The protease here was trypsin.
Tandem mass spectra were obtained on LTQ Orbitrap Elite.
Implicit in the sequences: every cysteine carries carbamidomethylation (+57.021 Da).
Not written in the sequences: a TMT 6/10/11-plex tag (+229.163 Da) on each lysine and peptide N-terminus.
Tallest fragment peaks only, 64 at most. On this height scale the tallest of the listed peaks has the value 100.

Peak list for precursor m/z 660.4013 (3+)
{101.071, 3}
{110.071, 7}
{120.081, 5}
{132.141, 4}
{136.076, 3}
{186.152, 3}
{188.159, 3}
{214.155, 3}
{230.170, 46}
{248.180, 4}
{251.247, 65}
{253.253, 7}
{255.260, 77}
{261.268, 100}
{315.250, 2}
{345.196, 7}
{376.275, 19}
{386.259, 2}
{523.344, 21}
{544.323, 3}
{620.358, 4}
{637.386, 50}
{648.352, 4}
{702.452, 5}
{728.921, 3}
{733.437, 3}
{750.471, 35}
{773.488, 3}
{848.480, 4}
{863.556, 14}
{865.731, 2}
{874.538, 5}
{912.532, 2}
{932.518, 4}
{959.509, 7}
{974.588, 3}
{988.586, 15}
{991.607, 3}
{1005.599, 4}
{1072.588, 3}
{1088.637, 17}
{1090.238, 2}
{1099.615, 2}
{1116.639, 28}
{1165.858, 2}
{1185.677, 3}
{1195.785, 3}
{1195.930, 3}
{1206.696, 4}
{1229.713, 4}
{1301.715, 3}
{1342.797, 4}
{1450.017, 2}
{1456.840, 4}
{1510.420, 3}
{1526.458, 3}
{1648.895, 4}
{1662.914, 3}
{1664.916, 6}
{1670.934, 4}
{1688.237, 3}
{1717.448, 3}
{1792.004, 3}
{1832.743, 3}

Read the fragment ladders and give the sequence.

Charge 3+ and m/z 660.4013 put the neutral mass of the precursor at 1978.182 Da.

y series read C-terminus first; origin at water plus a proton (19.018):
y1 376.275: +357.257 = K(+229.16)
y2 523.344: +147.069 = F
y3 637.386: +114.042 = N
y4 750.471: +113.085 = L/I
y5 863.556: +113.085 = L/I
y6 991.607: +128.051 = Q
y8 1206.696: +215.089 = a gap (could be N + T, or Q + S, in either order)
Final y -> MH+: 772.49 = a gap (could be K(+229.16) + W, after taking off the terminal +229.16, in either order)

b series, read from the N-terminus, beginning at a proton (1.007):
b1 345.196: +344.189 = D with the terminal +229.16
b2 702.452: +357.256 = K(+229.16)
b3 773.488: +71.036 = A
b4 874.538: +101.050 = T
b5 988.586: +114.048 = N
b6 1116.639: +128.053 = Q
b7 1229.713: +113.074 = L/I
b8 1342.797: +113.084 = L/I
b9 1456.840: +114.043 = N
The whole peptide (MH+ - H2O) lies 504.34 above the last b ion, matching a gap (could be F + K(+229.16), in either order)

The match is the peptide DKATNQLLNFK. Its calculated mass is 1978.182 Da. These steps cannot tell L from I.

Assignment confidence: 0.99
Ions assigned:
Q immonium: 101.071
F immonium: 120.081
whole tag: 230.170
b1: 345.196
y1: 376.275
y2: 523.344
y3-NH3: 620.358
y3: 637.386
b2: 702.452
b9²⁺: 728.921
y4-NH3: 733.437
y4: 750.471
b3: 773.488
y5: 863.556
b4: 874.538
y6-NH3: 974.588
b5: 988.586
y6: 991.607
y7-NH3: 1088.637
b6-NH3: 1099.615
b6: 1116.639
y8: 1206.696
b7: 1229.713
b8: 1342.797
b9: 1456.840